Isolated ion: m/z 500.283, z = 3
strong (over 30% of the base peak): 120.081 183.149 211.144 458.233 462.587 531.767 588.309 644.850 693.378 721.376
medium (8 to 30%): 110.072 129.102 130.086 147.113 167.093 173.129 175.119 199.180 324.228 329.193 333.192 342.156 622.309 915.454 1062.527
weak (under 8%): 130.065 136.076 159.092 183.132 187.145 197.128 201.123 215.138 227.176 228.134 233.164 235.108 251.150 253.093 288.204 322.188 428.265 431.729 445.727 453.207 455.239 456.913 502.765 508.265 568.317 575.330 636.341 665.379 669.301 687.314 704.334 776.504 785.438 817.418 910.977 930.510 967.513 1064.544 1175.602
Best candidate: LPLIFH[Carbamidomethyl]VNWFR - 0.90
Mods: carbamidomethylation on H6
Formula: C75H107N19O14
Theoretical neutral mass: 1497.8245 Da
Backbone bonds with an ion: 10 of 10
Residues the ladder does not order: none
Interpreted peaks:
110.072 imm. H
120.081 imm. F
159.092 imm. W
175.119 y1
183.149 a2
199.180 int(LI-CO)
211.144 b2
227.176 int(LI)
322.188 y2
324.228 b3
342.156 int(FH[Carbamidomethyl])
455.239 int(IFH[Carbamidomethyl])
458.233 y6^2+
462.587 y10^3+
508.265 y3
531.767 y7^2+
588.309 y8^2+
622.309 y4
636.341 y9-NH3^2+
644.850 y9^2+
665.379 int(PLIFH[Carbamidomethyl])
693.378 y10^2+
721.376 y5
915.454 y6
1062.527 y7
1175.602 y8

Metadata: The sample is from Nematostella vectensis. The peptides result from digestion with trypsin. The fragmentation method was HCD, and the measurements were made on Q Exactive.